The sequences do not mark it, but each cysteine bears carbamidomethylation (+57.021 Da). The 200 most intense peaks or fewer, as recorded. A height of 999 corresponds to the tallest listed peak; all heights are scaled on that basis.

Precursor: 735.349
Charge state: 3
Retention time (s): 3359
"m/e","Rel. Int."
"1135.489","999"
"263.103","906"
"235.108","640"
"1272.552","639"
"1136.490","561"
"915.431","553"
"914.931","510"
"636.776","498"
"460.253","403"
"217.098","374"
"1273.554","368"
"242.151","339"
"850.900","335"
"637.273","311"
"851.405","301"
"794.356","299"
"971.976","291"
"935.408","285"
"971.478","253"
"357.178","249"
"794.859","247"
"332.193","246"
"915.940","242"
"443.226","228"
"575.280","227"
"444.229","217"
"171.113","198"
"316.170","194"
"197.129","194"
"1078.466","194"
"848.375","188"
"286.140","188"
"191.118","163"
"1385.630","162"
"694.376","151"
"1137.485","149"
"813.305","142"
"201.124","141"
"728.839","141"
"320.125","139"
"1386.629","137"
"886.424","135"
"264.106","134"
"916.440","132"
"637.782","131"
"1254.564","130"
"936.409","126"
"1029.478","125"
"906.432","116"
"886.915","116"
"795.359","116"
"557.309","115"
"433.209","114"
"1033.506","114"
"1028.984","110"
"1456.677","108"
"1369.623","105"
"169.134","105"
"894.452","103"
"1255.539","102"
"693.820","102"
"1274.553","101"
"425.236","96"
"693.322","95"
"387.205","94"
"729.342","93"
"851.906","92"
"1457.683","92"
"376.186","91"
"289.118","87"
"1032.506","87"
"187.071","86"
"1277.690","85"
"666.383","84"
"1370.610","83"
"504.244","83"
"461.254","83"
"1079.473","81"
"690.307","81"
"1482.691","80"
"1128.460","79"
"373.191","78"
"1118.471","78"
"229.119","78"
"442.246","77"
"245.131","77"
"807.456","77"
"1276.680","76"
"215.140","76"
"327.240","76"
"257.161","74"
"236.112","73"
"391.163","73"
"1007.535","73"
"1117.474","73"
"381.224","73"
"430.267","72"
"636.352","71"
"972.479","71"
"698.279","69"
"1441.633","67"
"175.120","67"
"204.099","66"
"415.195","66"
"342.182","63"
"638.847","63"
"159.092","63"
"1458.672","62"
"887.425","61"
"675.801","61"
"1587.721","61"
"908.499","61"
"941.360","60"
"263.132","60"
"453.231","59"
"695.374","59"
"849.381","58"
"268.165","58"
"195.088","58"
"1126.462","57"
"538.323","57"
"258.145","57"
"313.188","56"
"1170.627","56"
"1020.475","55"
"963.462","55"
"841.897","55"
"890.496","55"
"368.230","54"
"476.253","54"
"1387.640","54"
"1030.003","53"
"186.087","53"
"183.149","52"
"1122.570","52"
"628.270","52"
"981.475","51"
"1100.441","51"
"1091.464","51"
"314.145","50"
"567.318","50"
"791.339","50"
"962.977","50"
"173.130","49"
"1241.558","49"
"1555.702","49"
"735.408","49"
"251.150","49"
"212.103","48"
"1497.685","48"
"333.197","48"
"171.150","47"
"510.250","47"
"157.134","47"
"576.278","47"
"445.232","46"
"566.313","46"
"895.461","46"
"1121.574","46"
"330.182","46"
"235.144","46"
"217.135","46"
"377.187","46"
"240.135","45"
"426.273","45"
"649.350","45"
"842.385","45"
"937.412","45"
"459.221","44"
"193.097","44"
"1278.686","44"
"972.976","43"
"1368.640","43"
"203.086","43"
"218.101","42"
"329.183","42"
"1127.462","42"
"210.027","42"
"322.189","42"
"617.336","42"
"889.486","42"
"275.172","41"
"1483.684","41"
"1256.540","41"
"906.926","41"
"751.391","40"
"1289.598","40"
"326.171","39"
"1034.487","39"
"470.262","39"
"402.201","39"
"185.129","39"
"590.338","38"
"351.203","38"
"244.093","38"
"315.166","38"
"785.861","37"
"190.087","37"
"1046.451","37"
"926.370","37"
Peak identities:
int. AL-28	157.13
int. LG	171.11
int. AL	185.13
int. QG	186.09
int. HG	195.09
int. DL-28	201.12
int. MA	203.09
int. DL	229.12
a2	235.11
a2 isotope	236.11
int. LGA	242.15
int. DQ	244.09
int. LM	245.13
int. LH	251.15
y2-18	257.16
y2-17	258.15
b2	263.10
b2 isotope	264.11
y2	275.17
int. DLG	286.14
int. QGQ	314.15
y3-17	315.17
int. ALM	316.17
int. ALH	322.19
y3	332.19
y3 isotope	333.20
int. DLGA	357.18
int. GALM	373.19
b3	376.19
b3 isotope	377.19
int. ALMA	387.21
b4-18	415.20
b4	433.21
y4-17	443.23
int. MALH	453.23
y4	460.25
y4 isotope	461.25
a5	476.25
b5	504.24
y5	575.28
b6	617.34
y12-17(2+)	628.27
y12(2+)	636.78
y12(2+) isotope	637.27
y6	690.31
y13(2+)	693.32
y13(2+) isotope	693.82
y14(2+)	728.84
y14(2+) isotope	729.34
y15(2+)	794.36
y15(2+) isotope	794.86
y15(2+) 2nd isotope	795.36
y16-18(2+)	841.90
y16-17(2+)	842.39
y8	848.38
y8 isotope	849.38
y16(2+)	850.90
y16(2+) isotope	851.41
y16(2+) 2nd isotope	851.91
y17(2+)	886.42
y18(2+)	914.93
y18(2+) isotope	915.43
y18(2+) 2nd isotope	915.94
y18(2+) 3rd isotope	916.44
y9	935.41
y9 isotope	936.41
y9 2nd isotope	937.41
y19(2+)	971.48
y19(2+) isotope	971.98
y19(2+) 2nd isotope	972.48
y19(2+) 3rd isotope	972.98
y20(2+)	1028.98
y20(2+) isotope	1029.48
y10	1078.47
y10 isotope	1079.47
y11-18	1117.47
y11-17	1118.47
y11	1135.49
y11 isotope	1136.49
y11 2nd isotope	1137.49
y12	1272.55
y12 isotope	1273.55
y12 2nd isotope	1274.55
y13	1385.63
y13 isotope	1386.63
y13 2nd isotope	1387.64
y14	1456.68
y14 isotope	1457.68
y15	1587.72
Match: FDLGALMALHGE[Methyl]SGTDDQGQK
How sure: 0.90
Calculated mass: 2203.0215 Da; Explained intensity: 67%; Protein: Small ribosomal subunit protein eS1 (RPS1, A0A2H3HJP7); Taxon: Gibberella zeae; Measured neutral mass: 2203.025 Da; Stretches of unproven order: G14-T15, Q20-K21

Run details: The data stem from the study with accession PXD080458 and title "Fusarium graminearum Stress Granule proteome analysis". The sample comes from Fusarium graminearum. Experimental condition: extract: stress granule-enriched fraction. The enzyme used for digestion was trypsin. The experiment used Q Exactive as its mass spectrometer.